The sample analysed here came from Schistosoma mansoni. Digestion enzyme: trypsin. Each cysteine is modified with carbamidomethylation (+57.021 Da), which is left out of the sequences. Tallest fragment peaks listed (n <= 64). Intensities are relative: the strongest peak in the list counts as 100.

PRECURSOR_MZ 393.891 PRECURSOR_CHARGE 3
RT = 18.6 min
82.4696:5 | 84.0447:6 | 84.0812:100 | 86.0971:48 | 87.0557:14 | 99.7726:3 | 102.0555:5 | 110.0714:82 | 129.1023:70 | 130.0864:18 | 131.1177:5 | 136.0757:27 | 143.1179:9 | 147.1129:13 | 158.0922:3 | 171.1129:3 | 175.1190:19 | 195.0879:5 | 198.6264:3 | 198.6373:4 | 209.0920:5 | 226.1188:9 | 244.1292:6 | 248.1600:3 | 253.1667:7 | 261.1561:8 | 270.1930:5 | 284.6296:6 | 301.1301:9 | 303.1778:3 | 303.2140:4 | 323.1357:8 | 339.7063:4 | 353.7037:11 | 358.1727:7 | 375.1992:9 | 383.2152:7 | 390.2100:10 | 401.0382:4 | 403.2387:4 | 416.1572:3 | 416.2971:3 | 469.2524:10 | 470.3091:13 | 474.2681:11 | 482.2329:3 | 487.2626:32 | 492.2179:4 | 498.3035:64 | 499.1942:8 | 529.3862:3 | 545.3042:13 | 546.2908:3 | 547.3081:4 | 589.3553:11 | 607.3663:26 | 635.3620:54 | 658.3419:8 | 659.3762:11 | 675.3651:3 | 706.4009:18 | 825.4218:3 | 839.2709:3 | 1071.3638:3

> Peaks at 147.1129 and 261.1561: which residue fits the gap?
gap=114.0432; residue=asparagine (N); residue mass=114.0429

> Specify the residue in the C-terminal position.
K, lysine.

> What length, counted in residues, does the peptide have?
Length: 10 residues.

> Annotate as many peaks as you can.
y1 +K at 147.11; y2 +N at 261.16; y3 +N at 375.20; y4 +V at 474.27; y5 +A at 545.30; b2 +LR at 270.19; b4 +VE at 498.30; b5 +H at 635.36; b6 +A at 706.40; b6(2+) at 353.70; b7(2+) +V at 403.24; y1-H2O at 129.10; y1-NH3 at 130.09; y2-NH3 at 244.13; y3-NH3 at 358.17; b2-NH3 at 253.17; a4 at 470.31; a5 at 607.37; int. AV-CO at 143.12; int. AV at 171.11; imm. E-H2O at 84.04; imm. K-NH3 at 84.08; imm. L/I at 86.10; imm. N at 87.06; imm. E at 102.06; imm. H at 110.07

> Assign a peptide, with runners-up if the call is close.
LRVEHAVNNK
Estimated probability: 0.99

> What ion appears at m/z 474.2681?
m/z 474.2681, ion y4, the last 4 residues (VNNK), charge 1+.

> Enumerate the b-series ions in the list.
b2, b4, b5, b6 and b7.

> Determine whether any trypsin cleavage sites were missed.
The sequence shows 1: after R2.

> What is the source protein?
Putative arginine/serine-rich splicing factor (G4VRU2), residues 77 to 86 (not unique: other genes encoding it, 1).